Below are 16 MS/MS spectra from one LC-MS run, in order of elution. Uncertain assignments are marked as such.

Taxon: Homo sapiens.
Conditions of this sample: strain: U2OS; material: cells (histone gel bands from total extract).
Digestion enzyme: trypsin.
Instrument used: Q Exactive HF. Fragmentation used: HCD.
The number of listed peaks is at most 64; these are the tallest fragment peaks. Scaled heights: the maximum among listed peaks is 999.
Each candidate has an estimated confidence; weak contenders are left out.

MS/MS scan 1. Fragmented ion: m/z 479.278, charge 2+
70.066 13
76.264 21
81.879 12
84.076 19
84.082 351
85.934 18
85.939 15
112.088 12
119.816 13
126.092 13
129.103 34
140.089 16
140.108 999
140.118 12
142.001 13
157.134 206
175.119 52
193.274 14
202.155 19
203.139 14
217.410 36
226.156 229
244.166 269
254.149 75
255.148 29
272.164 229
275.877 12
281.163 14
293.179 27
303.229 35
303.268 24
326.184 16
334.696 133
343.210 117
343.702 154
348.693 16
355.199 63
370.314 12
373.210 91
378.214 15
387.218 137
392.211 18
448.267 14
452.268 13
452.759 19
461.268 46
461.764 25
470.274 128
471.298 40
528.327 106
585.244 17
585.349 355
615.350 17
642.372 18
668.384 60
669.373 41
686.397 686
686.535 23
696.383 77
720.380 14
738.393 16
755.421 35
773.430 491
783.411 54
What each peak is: 70.066 (imm. P), 84.082 (imm. K-NH3), 112.088 (imm. R-NH3), 157.134 (a1), 175.119 (y1), 244.166 (a2), 254.149 (b2-H2O), 255.148 (y2-NH3), 272.164 (b2), 293.179 (y6 2+), 326.184 (y3-NH3), 334.696 (b7-H2O 2+), 343.210 (y3), 355.199 (b3-H2O), 373.210 (b3), 378.214 (y8-H2O 2+), 387.218 (y8 2+), 470.274 (precursor-H2O 2+), 528.327 (y5), 585.349 (y6), 615.350 (b6), 669.373 (y7-NH3), 755.421 (y8-H2O), 773.430 (y8)
Call: K[Propionyl]STGGKAPR 90%

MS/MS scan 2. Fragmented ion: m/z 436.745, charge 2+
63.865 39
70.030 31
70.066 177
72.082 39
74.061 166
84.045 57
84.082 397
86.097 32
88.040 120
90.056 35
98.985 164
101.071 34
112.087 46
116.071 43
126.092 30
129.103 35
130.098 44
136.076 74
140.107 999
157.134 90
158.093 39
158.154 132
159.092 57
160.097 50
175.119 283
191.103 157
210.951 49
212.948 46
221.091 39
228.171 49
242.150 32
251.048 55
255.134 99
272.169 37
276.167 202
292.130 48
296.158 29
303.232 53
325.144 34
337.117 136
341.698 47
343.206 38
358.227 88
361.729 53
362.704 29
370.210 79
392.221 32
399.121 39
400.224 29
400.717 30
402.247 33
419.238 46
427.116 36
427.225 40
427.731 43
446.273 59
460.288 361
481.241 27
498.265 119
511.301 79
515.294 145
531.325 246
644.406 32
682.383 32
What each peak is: 74.061 (imm. T), 84.045 (imm. Q-NH3), 90.056 (y1), 101.071 (imm. Q), 157.134 (a1), 191.103 (y2), 242.150 (b2), 341.698 (b5 2+), 370.210 (b3), 392.221 (b6 2+), 481.241 (b4-NH3), 498.265 (b4), 682.383 (b5)
Call: K[Propionyl]GQQK[Propionyl]TA 30%; else [Propionyl]-KGQQK[Propionyl]TA 5%; else something else 65%
The site of the modification is ambiguous.

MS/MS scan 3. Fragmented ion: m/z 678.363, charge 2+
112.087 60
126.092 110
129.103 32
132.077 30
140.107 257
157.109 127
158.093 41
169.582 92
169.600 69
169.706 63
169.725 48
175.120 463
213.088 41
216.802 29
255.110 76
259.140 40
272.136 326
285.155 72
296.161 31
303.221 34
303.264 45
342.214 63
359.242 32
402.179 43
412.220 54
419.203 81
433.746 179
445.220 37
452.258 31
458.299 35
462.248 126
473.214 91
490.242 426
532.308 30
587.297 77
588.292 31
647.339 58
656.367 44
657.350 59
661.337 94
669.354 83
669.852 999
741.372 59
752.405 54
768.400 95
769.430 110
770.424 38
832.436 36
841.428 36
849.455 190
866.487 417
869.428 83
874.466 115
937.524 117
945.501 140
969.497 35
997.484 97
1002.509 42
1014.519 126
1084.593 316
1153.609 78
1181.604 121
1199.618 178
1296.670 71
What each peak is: 112.087 (imm. R-NH3), 157.109 (y1-H2O), 158.093 (y1-NH3), 175.120 (y1), 255.110 (b2-NH3), 272.136 (b2), 342.214 (y2-NH3), 359.242 (y2), 402.179 (b3-NH3), 419.203 (b3), 433.746 (y7 2+), 462.248 (a4), 473.214 (b4-NH3), 490.242 (b4), 587.297 (b5), 669.354 (precursor-H2O 2+), 669.852 (precursor-NH3 2+), 741.372 (b7), 752.405 (y6-NH3), 769.430 (y6), 841.428 (a8), 849.455 (y7-NH3), 866.487 (y7), 869.428 (b8), 937.524 (y8), 969.497 (a9), 997.484 (b9), 1084.593 (y9), 1153.609 (a10), 1181.604 (b10), 1199.618 (y10)
Call: RDFAPPGQQK[Propionyl]R 90%

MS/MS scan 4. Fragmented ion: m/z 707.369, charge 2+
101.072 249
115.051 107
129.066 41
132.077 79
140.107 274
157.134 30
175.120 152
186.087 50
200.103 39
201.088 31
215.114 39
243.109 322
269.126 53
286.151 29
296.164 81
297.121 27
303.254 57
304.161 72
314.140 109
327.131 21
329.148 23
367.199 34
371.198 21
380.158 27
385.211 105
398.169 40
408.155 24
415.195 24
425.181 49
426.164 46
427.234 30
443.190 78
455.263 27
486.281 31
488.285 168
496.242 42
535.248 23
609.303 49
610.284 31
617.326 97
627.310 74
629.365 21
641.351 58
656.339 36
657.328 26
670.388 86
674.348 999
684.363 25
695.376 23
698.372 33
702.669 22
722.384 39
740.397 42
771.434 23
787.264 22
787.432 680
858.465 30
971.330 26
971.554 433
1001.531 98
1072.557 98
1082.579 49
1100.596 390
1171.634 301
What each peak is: 101.072 (imm. Q), 115.051 (b2), 175.120 (y1), 186.087 (int. GQ), 200.103 (int. QA), 201.088 (int. AE), 215.114 (a3), 243.109 (b3), 286.151 (y2-H2O), 297.121 (b4-NH3), 304.161 (y2), 329.148 (int. QAE), 385.211 (y6-H2O 2+), 415.195 (a5), 425.181 (b5-H2O), 426.164 (b5-NH3), 443.190 (b5), 486.281 (y7 2+), 488.285 (y3), 609.303 (b6-H2O), 610.284 (b6-NH3), 617.326 (y4), 627.310 (b6), 656.339 (y5-H2O), 657.328 (y5-NH3), 674.348 (y5), 698.372 (precursor-H2O 2+), 722.384 (b7-H2O), 740.397 (b7), 787.432 (y6), 971.554 (y7), 1082.579 (y8-H2O), 1100.596 (y8), 1171.634 (y9)
Call: GGQAEK[Propionyl]LGEK[Propionyl]ER 90%

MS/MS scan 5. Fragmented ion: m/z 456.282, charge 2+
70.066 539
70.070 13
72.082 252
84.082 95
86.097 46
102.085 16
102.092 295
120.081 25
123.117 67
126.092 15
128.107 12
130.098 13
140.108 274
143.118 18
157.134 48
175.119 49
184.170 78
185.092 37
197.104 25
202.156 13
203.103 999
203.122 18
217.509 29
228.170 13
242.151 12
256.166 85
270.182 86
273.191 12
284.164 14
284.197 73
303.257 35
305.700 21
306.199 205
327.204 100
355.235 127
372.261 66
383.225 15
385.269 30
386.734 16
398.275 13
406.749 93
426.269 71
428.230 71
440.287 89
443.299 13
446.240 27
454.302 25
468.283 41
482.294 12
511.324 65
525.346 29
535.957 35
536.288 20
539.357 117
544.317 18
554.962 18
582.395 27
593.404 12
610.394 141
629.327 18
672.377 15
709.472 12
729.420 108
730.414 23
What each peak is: 70.066 (imm. P), 72.082 (imm. V), 185.092 (y2-H2O), 203.103 (y2), 228.170 (int. K[Propionyl]A-CO), 256.166 (int. K[Propionyl]A), 270.182 (b4 2+), 284.164 (y3-H2O), 284.197 (b2), 305.700 (b5 2+), 327.204 (int. AK[Propionyl]A), 355.235 (b3), 406.749 (y7 2+), 440.287 (int. K[Propionyl]AK[Propionyl]), 511.324 (int. K[Propionyl]AK[Propionyl]A), 539.357 (b4), 582.395 (a5), 610.394 (b5)
Call: VK[Propionyl]AK[Propionyl]AVPS 90%

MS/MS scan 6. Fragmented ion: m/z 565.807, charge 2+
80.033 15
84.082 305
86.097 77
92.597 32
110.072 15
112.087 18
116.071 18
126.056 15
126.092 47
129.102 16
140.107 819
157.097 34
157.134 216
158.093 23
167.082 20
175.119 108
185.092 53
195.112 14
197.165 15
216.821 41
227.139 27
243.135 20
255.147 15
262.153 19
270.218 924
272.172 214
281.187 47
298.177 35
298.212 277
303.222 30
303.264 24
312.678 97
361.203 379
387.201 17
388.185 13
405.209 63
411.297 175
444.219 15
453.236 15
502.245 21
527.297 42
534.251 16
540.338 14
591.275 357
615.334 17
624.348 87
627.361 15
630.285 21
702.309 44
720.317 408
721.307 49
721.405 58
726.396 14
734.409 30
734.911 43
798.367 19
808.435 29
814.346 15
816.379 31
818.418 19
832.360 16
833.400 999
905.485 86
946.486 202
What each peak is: 86.097 (imm. L/I), 112.087 (imm. R-NH3), 157.134 (a1), 158.093 (y1-NH3), 175.119 (y1), 243.135 (int. LE), 270.218 (a2), 281.187 (b2-NH3), 298.212 (b2), 387.201 (y3-H2O), 388.185 (y3-NH3), 405.209 (y3), 411.297 (b3), 534.251 (y4), 540.338 (b4), 591.275 (y5), 702.309 (y6-H2O), 720.317 (y6), 816.379 (y7-NH3), 833.400 (y7), 946.486 (y8)
Call: K[Propionyl]LLEGEETR 90%

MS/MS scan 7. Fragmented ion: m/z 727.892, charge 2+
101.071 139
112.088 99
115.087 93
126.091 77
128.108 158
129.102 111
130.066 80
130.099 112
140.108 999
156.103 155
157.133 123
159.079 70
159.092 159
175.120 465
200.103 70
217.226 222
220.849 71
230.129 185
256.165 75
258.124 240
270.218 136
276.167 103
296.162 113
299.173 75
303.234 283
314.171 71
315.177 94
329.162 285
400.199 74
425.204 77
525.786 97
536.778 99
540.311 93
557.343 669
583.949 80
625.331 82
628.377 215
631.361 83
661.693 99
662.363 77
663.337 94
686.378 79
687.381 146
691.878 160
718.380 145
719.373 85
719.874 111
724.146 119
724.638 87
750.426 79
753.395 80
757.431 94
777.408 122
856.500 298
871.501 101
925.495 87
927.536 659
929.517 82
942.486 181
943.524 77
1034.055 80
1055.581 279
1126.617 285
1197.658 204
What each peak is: 101.071 (imm. Q), 112.088 (imm. R-NH3), 159.092 (imm. W), 175.120 (y1), 200.103 (int. AQ), 230.129 (a2), 258.124 (b2), 276.167 (y2), 329.162 (b3), 400.199 (b4), 540.311 (y4-NH3), 557.343 (y4), 628.377 (y5), 719.373 (precursor-NH3 2+), 719.874 (precursor-NH3 2+ M+1), 856.500 (y7), 927.536 (y8), 1055.581 (y9), 1126.617 (y10), 1197.658 (y11)
Call: WAAAQAEVAPK[Propionyl]TR 90%

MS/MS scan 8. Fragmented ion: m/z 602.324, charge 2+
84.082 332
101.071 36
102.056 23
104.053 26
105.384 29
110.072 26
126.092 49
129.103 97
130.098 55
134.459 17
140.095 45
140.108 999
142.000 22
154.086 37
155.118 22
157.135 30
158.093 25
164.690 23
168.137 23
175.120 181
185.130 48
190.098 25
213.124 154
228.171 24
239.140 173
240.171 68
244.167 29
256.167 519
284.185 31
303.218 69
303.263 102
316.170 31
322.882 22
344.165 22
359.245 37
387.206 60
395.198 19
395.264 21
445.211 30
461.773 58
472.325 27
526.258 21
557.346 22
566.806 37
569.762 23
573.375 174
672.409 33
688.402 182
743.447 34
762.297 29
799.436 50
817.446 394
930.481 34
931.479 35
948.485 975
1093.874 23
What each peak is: 102.056 (imm. E), 104.053 (imm. M), 158.093 (y1-NH3), 175.120 (y1), 228.171 (a2), 239.140 (b2-NH3), 256.167 (b2), 316.170 (int. K[Propionyl]M), 359.245 (y2), 387.206 (b3), 445.211 (int. K[Propionyl]ME), 472.325 (y3), 566.806 (y8 2+), 573.375 (y4), 688.402 (y5), 799.436 (y6-H2O), 817.446 (y6), 930.481 (y7-H2O), 931.479 (y7-H2O M+1), 948.485 (y7)
Call: AK[Propionyl]MEDTLK[Propionyl]R 90%

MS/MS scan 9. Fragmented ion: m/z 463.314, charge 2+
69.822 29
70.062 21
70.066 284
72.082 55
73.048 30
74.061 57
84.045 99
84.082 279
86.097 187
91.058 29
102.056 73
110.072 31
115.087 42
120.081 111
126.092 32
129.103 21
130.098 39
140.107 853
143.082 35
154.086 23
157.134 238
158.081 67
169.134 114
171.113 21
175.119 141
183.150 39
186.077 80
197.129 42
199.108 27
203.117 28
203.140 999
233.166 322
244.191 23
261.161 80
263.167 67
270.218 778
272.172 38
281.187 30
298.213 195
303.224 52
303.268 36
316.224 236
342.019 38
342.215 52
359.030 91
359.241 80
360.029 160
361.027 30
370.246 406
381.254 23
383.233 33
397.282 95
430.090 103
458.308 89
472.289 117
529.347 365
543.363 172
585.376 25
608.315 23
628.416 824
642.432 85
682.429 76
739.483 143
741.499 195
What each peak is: 72.082 (imm. V), 86.097 (imm. L/I), 157.134 (a1), 175.119 (y1), 270.218 (a2), 281.187 (b2-NH3), 298.213 (b2), 342.215 (y2-NH3), 359.241 (y2), 397.282 (b3), 458.308 (y3), 529.347 (y4), 628.416 (y5), 741.499 (y6)
Call: K[Propionyl]LVAVK[Propionyl]R 90%

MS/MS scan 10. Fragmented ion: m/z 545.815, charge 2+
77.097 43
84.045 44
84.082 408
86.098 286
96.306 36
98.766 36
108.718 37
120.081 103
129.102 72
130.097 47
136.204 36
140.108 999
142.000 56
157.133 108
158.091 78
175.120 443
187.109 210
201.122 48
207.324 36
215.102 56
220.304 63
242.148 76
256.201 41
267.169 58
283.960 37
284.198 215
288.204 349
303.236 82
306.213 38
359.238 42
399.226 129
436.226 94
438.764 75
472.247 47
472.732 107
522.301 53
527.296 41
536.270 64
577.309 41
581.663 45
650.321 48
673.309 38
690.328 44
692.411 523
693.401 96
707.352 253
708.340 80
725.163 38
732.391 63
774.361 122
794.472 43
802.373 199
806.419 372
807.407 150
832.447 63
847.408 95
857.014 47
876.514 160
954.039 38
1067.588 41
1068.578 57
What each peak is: 86.098 (imm. L/I), 158.091 (y1-NH3), 175.120 (y1), 187.109 (a2), 215.102 (b2), 359.238 (y2), 399.226 (b3), 438.764 (y6 2+), 522.301 (y3), 692.411 (y5), 732.391 (b6), 876.514 (y6)
Call: DVK[Propionyl]GLYK[Propionyl]R 90%

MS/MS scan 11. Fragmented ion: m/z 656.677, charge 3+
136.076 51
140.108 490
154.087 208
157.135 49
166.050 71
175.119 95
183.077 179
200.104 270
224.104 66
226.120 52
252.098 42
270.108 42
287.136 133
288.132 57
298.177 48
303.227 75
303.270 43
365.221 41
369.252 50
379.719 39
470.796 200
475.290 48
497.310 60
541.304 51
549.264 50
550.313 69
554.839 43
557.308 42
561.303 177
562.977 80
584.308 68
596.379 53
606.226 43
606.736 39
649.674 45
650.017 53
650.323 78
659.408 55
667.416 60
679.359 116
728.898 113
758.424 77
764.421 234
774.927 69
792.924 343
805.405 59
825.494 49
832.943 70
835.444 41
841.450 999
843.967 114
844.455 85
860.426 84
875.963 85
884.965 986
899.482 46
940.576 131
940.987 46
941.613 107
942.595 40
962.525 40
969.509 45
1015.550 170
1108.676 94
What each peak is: 175.119 (y1), 183.077 (b2-NH3), 200.104 (b2), 226.120 (int. PGA), 270.108 (b3-NH3), 287.136 (b3), 379.719 (y5 2+), 550.313 (y8 2+), 561.303 (y14 3+), 679.359 (y10 2+), 728.898 (y11 2+), 758.424 (y5), 792.924 (y13 2+), 805.405 (b15 2+), 832.943 (y14-NH3 2+), 841.450 (y14 2+), 875.963 (y15-H2O 2+), 884.965 (y15 2+), 969.509 (y7-NH3)
Call: AQSPGAVEEILDRENK[Propionyl]R 85%; else something else 15%

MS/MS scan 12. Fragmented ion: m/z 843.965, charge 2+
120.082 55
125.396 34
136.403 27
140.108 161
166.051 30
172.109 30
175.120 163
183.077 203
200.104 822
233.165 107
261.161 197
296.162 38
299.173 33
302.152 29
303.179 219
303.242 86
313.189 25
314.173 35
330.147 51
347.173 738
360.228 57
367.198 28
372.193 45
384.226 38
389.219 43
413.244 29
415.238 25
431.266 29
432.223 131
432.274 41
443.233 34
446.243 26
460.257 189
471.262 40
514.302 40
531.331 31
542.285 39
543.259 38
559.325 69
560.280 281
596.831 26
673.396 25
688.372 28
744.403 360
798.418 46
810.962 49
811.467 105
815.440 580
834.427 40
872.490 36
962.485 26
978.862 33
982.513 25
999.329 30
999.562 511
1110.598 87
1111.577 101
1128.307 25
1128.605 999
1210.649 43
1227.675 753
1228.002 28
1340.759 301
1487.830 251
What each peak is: 120.082 (imm. F), 172.109 (a2), 175.120 (y1), 183.077 (b2-NH3), 200.104 (b2), 233.165 (int. FL-CO), 261.161 (int. FL), 296.162 (int. EK[Propionyl]-H2O), 303.179 (y2), 313.189 (int. K[Propionyl]Q), 314.173 (int. EK[Propionyl]), 330.147 (b3-NH3), 347.173 (b3), 360.228 (int. FLV), 384.226 (int. AK[Propionyl]Q), 389.219 (int. QFL), 413.244 (int. VEK[Propionyl]), 432.223 (y3), 443.233 (b4-NH3), 460.257 (b4), 531.331 (a5), 543.259 (y4-NH3), 559.325 (b5), 560.280 (y4), 688.372 (b6), 744.403 (y5), 798.418 (y6-NH3), 815.440 (y6), 872.490 (b7), 999.562 (y7), 1111.577 (y8-NH3), 1128.605 (y8), 1210.649 (y9-NH3), 1227.675 (y9), 1340.759 (y10), 1487.830 (y11)
Call: AQFLVEK[Propionyl]AK[Propionyl]QEQR 90%

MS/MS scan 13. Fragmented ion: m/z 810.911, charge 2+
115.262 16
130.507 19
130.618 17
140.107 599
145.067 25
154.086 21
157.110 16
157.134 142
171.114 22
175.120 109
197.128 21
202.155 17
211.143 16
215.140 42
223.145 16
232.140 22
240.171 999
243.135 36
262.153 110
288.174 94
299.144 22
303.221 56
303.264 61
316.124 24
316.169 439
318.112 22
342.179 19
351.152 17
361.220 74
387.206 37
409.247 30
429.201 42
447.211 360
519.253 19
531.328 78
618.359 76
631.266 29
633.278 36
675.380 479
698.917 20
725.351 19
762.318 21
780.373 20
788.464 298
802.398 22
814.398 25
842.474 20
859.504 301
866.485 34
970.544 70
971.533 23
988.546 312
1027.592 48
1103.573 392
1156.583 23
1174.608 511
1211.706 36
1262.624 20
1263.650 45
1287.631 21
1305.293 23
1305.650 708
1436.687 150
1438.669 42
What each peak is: 157.110 (y1-H2O), 157.134 (a1), 171.114 (int. LG), 175.120 (y1), 262.153 (y2), 288.174 (a2), 299.144 (b2-NH3), 316.169 (b2), 318.112 (int. MAD), 361.220 (y3), 429.201 (b3-H2O), 447.211 (b3), 531.328 (y5), 618.359 (y6), 633.278 (b5), 675.380 (y7), 762.318 (b6), 788.464 (y8), 802.398 (precursor-NH3 2+), 842.474 (y9-NH3), 859.504 (y9), 988.546 (y10), 1103.573 (y11), 1174.608 (y12), 1287.631 (y13-H2O), 1305.650 (y13), 1436.687 (y14)
Call: K[Propionyl]MMADEALGSGLVSR 90%

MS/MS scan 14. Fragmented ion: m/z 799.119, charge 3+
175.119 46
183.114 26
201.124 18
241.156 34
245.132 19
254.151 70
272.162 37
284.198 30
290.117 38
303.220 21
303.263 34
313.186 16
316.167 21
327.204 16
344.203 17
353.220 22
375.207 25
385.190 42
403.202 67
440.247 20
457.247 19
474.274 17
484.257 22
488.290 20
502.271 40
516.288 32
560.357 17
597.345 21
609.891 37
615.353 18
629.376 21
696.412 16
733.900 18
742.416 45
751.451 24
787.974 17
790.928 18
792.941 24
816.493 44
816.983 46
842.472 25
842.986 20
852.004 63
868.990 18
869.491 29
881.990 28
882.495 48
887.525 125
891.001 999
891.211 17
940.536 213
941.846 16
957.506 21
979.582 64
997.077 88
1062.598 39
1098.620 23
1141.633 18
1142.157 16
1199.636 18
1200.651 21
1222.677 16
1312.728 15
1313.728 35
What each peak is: 175.119 (y1), 183.114 (b2-H2O), 201.124 (b2), 245.132 (int. ML), 254.151 (b3-H2O), 272.162 (b3), 284.198 (int. VK[Propionyl]), 290.117 (int. SAM), 316.167 (int. AML), 344.203 (int. MLV), 375.207 (a4), 385.190 (b4-H2O), 403.202 (b4), 488.290 (a5), 516.288 (b5), 597.345 (b6-H2O), 615.353 (b6), 733.900 (y12-NH3 2+), 742.416 (y12 2+), 792.941 (y13 2+), 842.472 (y14 2+), 842.986 (b15-H2O 2+), 852.004 (b15 2+), 881.990 (y15-H2O 2+), 882.495 (y15-NH3 2+), 891.001 (y15 2+), 940.536 (y16 2+), 957.506 (y8-NH3), 997.077 (y17 2+), 1062.598 (y18 2+), 1141.633 (y20 2+)
Call: LSAMLVPVTPEVK[Propionyl]PK[Propionyl]RTSSSR 85%; else something else 15%

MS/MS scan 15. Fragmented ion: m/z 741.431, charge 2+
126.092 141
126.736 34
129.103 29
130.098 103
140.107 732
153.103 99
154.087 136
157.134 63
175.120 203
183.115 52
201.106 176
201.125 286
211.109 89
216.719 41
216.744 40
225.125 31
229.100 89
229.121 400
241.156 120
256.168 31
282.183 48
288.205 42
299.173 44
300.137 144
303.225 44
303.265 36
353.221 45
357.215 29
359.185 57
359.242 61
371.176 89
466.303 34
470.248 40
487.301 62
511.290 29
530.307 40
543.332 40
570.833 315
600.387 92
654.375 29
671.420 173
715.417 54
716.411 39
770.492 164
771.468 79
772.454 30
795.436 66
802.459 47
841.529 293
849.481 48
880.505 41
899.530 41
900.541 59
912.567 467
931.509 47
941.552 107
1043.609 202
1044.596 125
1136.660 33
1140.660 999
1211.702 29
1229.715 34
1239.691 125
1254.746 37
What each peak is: 175.120 (y1), 201.106 (int. PM-CO), 201.125 (a2), 211.109 (b2-H2O), 229.100 (int. PM), 229.121 (b2), 288.205 (y2), 300.137 (int. PMA), 359.242 (y3), 371.176 (int. PMAA), 470.248 (int. PMAAV), 487.301 (y4), 570.833 (y10 2+), 654.375 (b12 2+), 671.420 (y5), 770.492 (y6), 841.529 (y7), 912.567 (y8), 1043.609 (y9), 1140.660 (y10)
Call: EVIPMAAVK[Propionyl]QALR 90%

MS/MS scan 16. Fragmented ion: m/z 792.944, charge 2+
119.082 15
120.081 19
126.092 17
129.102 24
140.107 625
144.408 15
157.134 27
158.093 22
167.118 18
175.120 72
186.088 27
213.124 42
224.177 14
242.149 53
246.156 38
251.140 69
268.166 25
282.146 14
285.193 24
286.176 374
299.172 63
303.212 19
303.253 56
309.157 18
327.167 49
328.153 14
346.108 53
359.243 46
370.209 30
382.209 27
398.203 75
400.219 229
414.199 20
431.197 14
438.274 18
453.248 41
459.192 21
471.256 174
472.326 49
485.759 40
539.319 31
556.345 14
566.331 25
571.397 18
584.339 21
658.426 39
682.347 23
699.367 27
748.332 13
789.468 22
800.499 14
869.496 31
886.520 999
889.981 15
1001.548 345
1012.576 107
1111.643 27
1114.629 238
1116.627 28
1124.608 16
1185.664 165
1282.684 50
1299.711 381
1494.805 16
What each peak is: 158.093 (y1-NH3), 175.120 (y1), 186.088 (int. NA), 246.156 (y2), 268.166 (b2-H2O), 286.176 (b2), 299.172 (int. K[Propionyl]N), 359.243 (y3), 370.209 (int. K[Propionyl]NA), 382.209 (b3-H2O), 400.219 (b3), 414.199 (int. NALD), 453.248 (b4-H2O), 471.256 (b4), 472.326 (y4), 556.345 (a5), 566.331 (b5-H2O), 571.397 (y5), 584.339 (b5), 658.426 (y6), 682.347 (b6-NH3), 699.367 (b6), 789.468 (y7), 869.496 (y8-NH3), 886.520 (y8), 1001.548 (y9), 1114.629 (y10), 1185.664 (y11), 1282.684 (y12-NH3), 1299.711 (y12)
Call: TK[Propionyl]NALDPMSVLLAR 90%